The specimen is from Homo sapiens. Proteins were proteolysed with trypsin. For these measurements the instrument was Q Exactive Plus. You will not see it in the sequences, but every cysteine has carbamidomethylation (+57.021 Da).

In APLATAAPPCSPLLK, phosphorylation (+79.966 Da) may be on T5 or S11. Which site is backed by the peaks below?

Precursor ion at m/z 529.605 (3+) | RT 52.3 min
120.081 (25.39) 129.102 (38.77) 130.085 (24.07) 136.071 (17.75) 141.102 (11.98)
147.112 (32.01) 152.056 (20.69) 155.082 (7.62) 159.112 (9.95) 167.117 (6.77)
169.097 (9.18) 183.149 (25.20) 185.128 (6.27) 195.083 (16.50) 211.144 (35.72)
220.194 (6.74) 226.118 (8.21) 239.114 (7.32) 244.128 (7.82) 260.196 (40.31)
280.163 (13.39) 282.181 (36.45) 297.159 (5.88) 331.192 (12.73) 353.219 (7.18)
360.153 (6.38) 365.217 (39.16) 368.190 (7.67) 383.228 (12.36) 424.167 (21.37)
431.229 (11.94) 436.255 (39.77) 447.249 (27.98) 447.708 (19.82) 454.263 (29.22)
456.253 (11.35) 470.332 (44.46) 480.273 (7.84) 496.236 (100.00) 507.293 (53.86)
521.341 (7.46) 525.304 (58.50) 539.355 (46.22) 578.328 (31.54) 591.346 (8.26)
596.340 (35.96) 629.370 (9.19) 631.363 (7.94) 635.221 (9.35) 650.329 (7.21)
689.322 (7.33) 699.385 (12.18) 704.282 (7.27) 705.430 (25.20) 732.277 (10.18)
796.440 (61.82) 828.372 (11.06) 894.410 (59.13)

With the modification at S11, the peptide reads APLATAAPPCS[Phospho]PLLK. S11 accounts for y8^2+ at 496.236, b6 at 525.304 and y7 at 894.410, which T5 cannot do.

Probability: 98%
Annotated peaks: y1-H2O 129.102 | y1-NH3 130.085 | a2 141.102 | y1 147.112 | b2 169.097 | internal-PL-CO 183.149 | internal-LA 185.128 | internal-PL 211.144 | internal-ATA-H2O 226.118 | internal-ATA 244.128 | y2 260.196 | b3 282.181 | b4 353.219 | internal-PLAT 383.228 | b5-H2O 436.255 | y8-H3PO4^2+ 447.249 | y7^2+ 447.708 | b5 454.263 | y4 470.332 | y8^2+ 496.236 | b6-H2O 507.293 | b6 525.304 | y5-H3PO4 539.355 | b7-H2O 578.328 | b7 596.340 | internal-PCS[Phospho]PL 635.221 | y6-H3PO4 699.385 | internal-PPCS[Phospho]PL 732.277 | y7-H3PO4 796.440 | y7 894.410